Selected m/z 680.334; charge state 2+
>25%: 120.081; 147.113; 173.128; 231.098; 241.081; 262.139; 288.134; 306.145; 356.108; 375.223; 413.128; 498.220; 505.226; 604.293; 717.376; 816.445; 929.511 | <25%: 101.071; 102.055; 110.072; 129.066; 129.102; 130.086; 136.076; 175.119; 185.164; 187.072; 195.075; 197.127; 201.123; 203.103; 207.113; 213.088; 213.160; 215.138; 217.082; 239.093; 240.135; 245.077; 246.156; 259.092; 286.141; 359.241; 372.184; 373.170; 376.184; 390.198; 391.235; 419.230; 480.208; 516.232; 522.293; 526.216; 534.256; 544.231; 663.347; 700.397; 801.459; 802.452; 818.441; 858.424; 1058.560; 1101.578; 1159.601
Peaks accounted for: {"816.445": "y7", "262.139": "y2", "717.376": "y6", "505.226": "y4", "604.293": "y5", "241.081": "b2-H2O", "231.098": "a2", "413.128": "b4-H2O", "356.108": "b3-H2O", "147.113": "y1", "102.055": "a1", "526.216": "b5-H2O", "129.102": "y1-H2O", "1101.578": "y10", "390.198": "y3", "213.160": "int. IV", "259.092": "b2", "286.141": "int. DGI", "130.086": "y1-NH3", "217.082": "int. ED-CO", "372.184": "y3-H2O", "373.170": "y3-NH3", "185.164": "int. IV-CO", "245.077": "int. ED", "101.071": "Q immonium"}
Likeliest peptide: EEDGIVLVDQDK
Confidence in the match: firm
Other contenders: n/a
Calculated monoisotopic mass: 1358.6565 Da
Share of listed intensity explained: 53%
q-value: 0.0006

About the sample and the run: Proteins were proteolysed with trypsin. How were the spectra acquired? On Q Exactive HF, using HCD.